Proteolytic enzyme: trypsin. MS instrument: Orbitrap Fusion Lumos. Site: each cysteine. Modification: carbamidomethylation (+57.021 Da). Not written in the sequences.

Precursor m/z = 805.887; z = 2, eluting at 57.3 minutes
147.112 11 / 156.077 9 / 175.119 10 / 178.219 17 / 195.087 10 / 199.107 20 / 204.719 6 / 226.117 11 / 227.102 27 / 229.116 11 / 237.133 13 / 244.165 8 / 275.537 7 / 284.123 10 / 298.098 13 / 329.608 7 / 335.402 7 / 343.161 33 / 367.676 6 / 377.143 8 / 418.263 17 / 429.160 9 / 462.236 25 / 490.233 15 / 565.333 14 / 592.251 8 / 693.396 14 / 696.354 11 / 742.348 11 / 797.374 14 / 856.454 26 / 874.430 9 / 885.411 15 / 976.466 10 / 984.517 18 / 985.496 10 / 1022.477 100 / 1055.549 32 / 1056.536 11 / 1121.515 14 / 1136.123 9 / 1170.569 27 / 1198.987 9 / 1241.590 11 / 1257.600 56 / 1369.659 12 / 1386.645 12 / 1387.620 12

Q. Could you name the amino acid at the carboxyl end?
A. H, that is, histidine.

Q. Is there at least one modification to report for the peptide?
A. No, nothing to report.

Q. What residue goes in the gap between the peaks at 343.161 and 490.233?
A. The gap comes to 147.072. The residue that fits is phenylalanine (F), residue mass 147.068.

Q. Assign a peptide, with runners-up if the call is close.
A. LDNFVPNDRPTWH - 99%

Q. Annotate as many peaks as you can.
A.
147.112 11 unassigned / 156.077 9 y1 / 175.119 10 unassigned / 178.219 17 unassigned / 195.087 10 unassigned / 199.107 20 unassigned / 204.719 6 unassigned / 226.117 11 unassigned / 227.102 27 unassigned / 229.116 11 b2 / 237.133 13 unassigned / 244.165 8 unassigned / 275.537 7 unassigned / 284.123 10 unassigned / 298.098 13 unassigned / 329.608 7 unassigned / 335.402 7 unassigned / 343.161 33 b3 / 367.676 6 unassigned / 377.143 8 internal DNF / 418.263 17 unassigned / 429.160 9 unassigned / 462.236 25 a4 / 490.233 15 b4 / 565.333 14 unassigned / 592.251 8 unassigned / 693.396 14 unassigned / 696.354 11 y5 / 742.348 11 unassigned / 797.374 14 parent-17^2 / 856.454 26 unassigned / 874.430 9 unassigned / 885.411 15 unassigned / 976.466 10 unassigned / 984.517 18 unassigned / 985.496 10 unassigned / 1022.477 100 y8 / 1055.549 32 unassigned / 1056.536 11 unassigned / 1121.515 14 unassigned / 1136.123 9 unassigned / 1170.569 27 unassigned / 1198.987 9 unassigned / 1241.590 11 unassigned / 1257.600 56 unassigned / 1369.659 12 unassigned / 1386.645 12 unassigned / 1387.620 12 unassigned